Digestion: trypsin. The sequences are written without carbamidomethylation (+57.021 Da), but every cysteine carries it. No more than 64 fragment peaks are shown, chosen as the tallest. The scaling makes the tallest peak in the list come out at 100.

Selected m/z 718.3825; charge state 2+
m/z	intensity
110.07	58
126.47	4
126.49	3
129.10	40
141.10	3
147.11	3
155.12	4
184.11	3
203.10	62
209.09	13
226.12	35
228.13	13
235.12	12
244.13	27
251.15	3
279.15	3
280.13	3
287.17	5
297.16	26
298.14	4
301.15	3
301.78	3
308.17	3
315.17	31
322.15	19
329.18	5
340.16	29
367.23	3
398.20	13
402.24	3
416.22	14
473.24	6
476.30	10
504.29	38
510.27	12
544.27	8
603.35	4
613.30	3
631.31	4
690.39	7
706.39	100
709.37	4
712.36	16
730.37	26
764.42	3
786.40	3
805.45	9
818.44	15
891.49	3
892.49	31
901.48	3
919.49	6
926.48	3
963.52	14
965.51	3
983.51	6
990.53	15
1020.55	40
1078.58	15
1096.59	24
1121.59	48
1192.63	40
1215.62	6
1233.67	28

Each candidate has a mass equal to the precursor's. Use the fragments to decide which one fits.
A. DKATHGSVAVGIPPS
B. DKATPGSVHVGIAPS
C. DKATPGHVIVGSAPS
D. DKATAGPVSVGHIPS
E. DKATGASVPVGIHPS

Choice E, DKATGASVPVGIHPS.

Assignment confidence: 0.99
Peak assignments: 110.07 = H immonium; 203.10 = y(2); 226.12 = b(2)-H2O; 235.12 = internal-HP; 244.13 = b(2); 251.15 = internal-IH; 287.17 = a(3); 297.16 = b(3)-H2O; 298.14 = b(3)-NH3; 301.15 = internal-ATGA; 308.17 = internal-GIH; 315.17 = b(3); 322.15 = y(3)-H2O; 340.16 = y(3); 367.23 = internal-PVGI; 398.20 = b(4)-H2O; 416.22 = b(4); 473.24 = b(5); 504.29 = internal-PVGIH; 510.27 = y(5); 544.27 = b(6); 613.30 = b(7)-H2O; 631.31 = b(7); 706.39 = y(7); 709.37 = precursor-H2O²⁺; 712.36 = b(8)-H2O; 730.37 = b(8); 805.45 = y(8); 892.49 = y(9); 926.48 = b(10); 963.52 = y(10); 965.51 = b(11)-H2O; 983.51 = b(11); 1020.55 = y(11); 1078.58 = b(12)-H2O; 1096.59 = b(12); 1121.59 = y(12); 1192.63 = y(13); 1233.67 = b(13)